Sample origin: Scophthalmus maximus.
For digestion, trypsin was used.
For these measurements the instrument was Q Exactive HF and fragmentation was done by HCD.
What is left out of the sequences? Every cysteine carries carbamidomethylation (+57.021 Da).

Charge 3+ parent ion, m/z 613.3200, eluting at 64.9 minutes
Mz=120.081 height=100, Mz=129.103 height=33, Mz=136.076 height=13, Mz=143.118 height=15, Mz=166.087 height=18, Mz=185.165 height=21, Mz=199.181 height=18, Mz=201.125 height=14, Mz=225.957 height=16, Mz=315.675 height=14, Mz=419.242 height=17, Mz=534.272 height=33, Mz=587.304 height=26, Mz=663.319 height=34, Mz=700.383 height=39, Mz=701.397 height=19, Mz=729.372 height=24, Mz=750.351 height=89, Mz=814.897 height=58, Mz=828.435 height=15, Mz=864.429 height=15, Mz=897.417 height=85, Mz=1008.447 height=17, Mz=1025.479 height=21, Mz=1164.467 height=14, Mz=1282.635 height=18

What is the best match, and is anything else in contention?
IDKTEILQFSEDLMR [0.99]

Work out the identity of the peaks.
419.242 y3, 534.272 y4, 663.319 y5, 750.351 y6, 897.417 y7, 1025.479 y8, 587.304 b5, 700.383 b6, 1008.447 y8-NH3, 201.125 a2, 120.081 immonium F

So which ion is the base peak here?
The ion immonium F gives the peak at m/z 120.081; it corresponds to the immonium ion of phenylalanine.

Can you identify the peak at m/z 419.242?
m/z 419.242 is identified as y3, representing the last 3 residues (LMR), charge 1+.